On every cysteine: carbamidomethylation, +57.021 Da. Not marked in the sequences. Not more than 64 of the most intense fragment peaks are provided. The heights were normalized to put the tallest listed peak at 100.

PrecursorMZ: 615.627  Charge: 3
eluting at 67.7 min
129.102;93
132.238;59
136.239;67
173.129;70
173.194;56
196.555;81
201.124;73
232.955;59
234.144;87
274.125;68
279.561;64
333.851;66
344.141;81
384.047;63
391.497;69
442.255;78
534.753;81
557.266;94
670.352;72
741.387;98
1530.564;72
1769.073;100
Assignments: y2 +SK (234.144), y5 +HAD (557.266), y6 +I (670.352), y7 +A (741.387), b2 +IS (201.124), y1-H2O (129.102), a2 (173.129)
Assignment: ISNSDEDPFVAIHADSK (strong)
Monoisotopic mass: 1843.8588 Da
Intensity explained: 36%
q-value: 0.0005
Neutral mass: 1843.859 Da
Stretches of unproven order: I1-S2, N3-V10, H13-D15, S16-K17

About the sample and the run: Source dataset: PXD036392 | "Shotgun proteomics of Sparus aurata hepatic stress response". Sampled organism(s): Sparus aurata. Sample details: material: liver; trial: hypoxia; time: 48 h. Digestion: trypsin. MS used: Q Exactive.